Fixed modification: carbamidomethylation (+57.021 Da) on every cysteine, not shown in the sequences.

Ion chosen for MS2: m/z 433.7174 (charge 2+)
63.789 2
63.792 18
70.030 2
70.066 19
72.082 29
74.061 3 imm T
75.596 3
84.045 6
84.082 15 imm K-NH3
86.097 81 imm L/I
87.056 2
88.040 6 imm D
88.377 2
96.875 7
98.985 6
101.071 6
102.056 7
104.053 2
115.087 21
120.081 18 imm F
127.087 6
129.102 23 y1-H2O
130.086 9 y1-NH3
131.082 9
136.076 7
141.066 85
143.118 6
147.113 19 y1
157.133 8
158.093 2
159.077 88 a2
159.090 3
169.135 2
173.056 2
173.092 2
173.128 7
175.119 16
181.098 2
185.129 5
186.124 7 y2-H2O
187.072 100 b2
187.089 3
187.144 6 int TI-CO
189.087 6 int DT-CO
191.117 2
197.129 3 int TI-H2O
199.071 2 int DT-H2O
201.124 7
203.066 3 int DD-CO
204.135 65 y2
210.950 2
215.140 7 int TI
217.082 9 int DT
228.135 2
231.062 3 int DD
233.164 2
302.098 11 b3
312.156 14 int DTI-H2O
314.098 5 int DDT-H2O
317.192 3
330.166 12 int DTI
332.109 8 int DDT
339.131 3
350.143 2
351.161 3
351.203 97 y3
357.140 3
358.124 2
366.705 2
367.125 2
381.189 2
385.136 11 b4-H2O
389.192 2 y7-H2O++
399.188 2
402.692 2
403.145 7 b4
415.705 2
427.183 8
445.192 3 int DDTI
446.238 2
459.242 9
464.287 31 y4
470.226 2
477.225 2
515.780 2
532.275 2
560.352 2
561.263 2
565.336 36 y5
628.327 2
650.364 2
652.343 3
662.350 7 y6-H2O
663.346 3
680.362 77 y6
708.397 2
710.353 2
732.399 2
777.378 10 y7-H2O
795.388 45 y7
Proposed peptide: ADDTIFGK - 0.99
Modified residues: none
Molecular formula: C38H59N9O14
Monoisotopic mass: 865.4181 Da
Precursor error: +2.4 ppm
Share of listed intensity explained: 69%
Cleavages seen: 7 of 7
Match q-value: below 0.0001
Neutral mass: 865.420 Da
Stretches of unproven order: none

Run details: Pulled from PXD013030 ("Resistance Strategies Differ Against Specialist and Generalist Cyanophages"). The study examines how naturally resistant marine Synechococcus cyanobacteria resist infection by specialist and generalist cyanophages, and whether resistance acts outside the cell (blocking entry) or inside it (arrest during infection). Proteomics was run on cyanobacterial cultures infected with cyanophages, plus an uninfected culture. The sample: organism: Synechococcus; treatment: cyanophage infection. The digest was prepared with trypsin. These are HCD spectra acquired on Q Exactive.